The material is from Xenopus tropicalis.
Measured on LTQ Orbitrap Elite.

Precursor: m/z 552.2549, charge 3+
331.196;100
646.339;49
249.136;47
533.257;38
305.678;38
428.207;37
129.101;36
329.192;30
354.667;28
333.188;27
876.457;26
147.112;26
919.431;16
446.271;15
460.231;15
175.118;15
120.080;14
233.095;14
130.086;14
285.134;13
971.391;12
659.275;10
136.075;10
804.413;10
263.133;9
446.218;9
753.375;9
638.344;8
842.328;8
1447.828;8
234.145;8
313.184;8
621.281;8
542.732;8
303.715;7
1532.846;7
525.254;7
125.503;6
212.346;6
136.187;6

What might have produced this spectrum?
ARMS[+79.9663]PIDSALSDPSK, probability 99%

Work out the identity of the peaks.
y(1)-H2O at 129.101, y(1)-NH3 at 130.086, y(1) at 147.112, y(2) at 234.145, b(5)-H3PO4++ at 263.133, y(3)-H2O at 313.184, y(3) at 331.196, b(4)-H3PO4 at 428.207, y(4) at 446.218, y(9)++ at 460.231, b(5)-H3PO4 at 525.254, y(5) at 533.257, b(6)-H3PO4 at 638.344, y(6) at 646.339, b(7)-H3PO4 at 753.375, y(8) at 804.413, y(9) at 919.431

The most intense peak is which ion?
The signal at m/z 331.196 corresponds to y(3), namely the last 3 residues (PSK), charge 1+.

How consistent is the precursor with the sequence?
The calculated value is m/z 552.2551, and the resulting error is -0.3 ppm.